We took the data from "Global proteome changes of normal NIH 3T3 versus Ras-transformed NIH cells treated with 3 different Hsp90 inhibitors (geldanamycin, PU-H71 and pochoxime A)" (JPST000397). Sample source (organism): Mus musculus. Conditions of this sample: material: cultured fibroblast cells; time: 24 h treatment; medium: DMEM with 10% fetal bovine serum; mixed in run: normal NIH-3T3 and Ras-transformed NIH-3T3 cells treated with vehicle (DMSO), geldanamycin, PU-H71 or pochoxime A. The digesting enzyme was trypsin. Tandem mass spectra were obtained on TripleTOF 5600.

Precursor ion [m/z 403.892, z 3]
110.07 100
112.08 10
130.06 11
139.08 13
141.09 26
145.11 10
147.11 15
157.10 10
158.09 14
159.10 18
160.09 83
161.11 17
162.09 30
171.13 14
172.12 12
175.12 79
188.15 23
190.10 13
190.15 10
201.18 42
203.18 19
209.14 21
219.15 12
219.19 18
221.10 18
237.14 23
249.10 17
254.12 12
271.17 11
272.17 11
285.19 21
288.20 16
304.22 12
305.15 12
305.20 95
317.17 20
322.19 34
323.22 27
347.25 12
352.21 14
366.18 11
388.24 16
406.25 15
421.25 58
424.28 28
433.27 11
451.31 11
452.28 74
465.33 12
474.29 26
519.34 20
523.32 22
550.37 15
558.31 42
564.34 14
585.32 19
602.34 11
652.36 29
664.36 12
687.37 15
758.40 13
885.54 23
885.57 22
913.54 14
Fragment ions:
175.12: y1 +R
322.19: y2 +F
421.25: y3 +V
558.31: y4 +H
687.37: y5 +E
758.40: y6 +A
452.28: b1 +(+304.21)-F
523.32: b2 +A
652.36: b3 +E
305.15: y2-NH3
424.28: a1
110.07: Imm-H
112.08: Imm-R-NH3
Sequence: (+304.21)-FAEHVFR, 99%
Molecular formula: C50[13C]7H84N15[15N]O13; Explained intensity: 34%; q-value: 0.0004